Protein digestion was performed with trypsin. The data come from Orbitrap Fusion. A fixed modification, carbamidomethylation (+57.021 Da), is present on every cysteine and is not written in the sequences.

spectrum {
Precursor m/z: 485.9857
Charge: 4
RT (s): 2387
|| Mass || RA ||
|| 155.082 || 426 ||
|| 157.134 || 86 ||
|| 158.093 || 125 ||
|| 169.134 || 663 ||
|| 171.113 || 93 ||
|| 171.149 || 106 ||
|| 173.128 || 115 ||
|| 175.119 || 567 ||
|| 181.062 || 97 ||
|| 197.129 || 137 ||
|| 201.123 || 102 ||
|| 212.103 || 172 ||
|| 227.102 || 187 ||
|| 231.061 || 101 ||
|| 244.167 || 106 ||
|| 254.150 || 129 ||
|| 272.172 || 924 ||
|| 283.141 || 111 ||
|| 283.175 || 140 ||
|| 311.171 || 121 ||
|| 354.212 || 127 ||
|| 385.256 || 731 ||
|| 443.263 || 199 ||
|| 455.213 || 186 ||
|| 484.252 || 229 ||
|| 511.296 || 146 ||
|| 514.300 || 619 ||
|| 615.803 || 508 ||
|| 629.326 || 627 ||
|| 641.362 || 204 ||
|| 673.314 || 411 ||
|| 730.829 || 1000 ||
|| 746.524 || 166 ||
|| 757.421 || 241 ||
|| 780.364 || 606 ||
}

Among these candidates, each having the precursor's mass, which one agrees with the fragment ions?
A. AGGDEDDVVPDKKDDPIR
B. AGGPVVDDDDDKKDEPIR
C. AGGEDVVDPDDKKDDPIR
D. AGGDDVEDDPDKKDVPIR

Which one? B, AGGPVVDDDDDKKDEPIR. How many b and y ions does each candidate match? 3 for A, 11 for B, 2 for C and 2 for D.

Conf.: 0.99
Annotation: {"730.829": "y12++", "385.256": "y3", "169.134": "PV-CO internal", "629.326": "y5", "514.300": "y4", "780.364": "y13++", "175.119": "y1", "615.803": "y10++", "155.082": "GP internal", "673.314": "y11++", "757.421": "y6", "443.263": "y7++", "227.102": "EP internal", "455.213": "DEPI internal", "212.103": "GGP internal", "197.129": "PV internal", "254.150": "GPV internal", "158.093": "a3", "311.171": "GGPV internal", "283.141": "b4", "231.061": "DD internal"}